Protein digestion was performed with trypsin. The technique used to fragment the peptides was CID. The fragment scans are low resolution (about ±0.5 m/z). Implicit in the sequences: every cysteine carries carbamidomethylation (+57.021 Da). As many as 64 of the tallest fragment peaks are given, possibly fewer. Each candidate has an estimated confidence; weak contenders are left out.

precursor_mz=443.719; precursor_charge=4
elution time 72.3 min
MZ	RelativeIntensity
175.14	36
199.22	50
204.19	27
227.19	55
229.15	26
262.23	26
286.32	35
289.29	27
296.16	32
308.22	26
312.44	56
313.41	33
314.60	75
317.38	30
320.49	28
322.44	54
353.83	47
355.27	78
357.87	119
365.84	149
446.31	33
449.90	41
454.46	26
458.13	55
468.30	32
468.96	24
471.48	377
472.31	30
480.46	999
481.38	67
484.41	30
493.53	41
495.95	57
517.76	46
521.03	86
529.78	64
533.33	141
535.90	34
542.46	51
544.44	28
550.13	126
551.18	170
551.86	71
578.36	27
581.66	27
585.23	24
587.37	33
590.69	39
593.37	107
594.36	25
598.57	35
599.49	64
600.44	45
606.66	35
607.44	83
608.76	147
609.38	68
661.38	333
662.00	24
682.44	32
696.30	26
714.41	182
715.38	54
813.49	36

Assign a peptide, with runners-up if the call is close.
GAHYLGDVATGHFEAAR
How sure: 0.99

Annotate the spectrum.
y_1 = 175.14, y_3 = 317.38, b_7²⁺ = 357.87, y_6²⁺ = 365.84, y_4 = 446.31, y_9-H2O²⁺ = 471.48, y_9²⁺ = 480.46, y_10-H2O²⁺ = 521.03, b_16³⁺ = 533.33, b_5 = 542.46, y_5 = 593.37, y_5+i = 594.36, b_6 = 599.49, b_7 = 714.41, b_7+i = 715.38, b_8 = 813.49

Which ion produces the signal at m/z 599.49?
m/z 599.49 is due to b_6, that is, the first 6 residues (GAHYLG), charge 1+.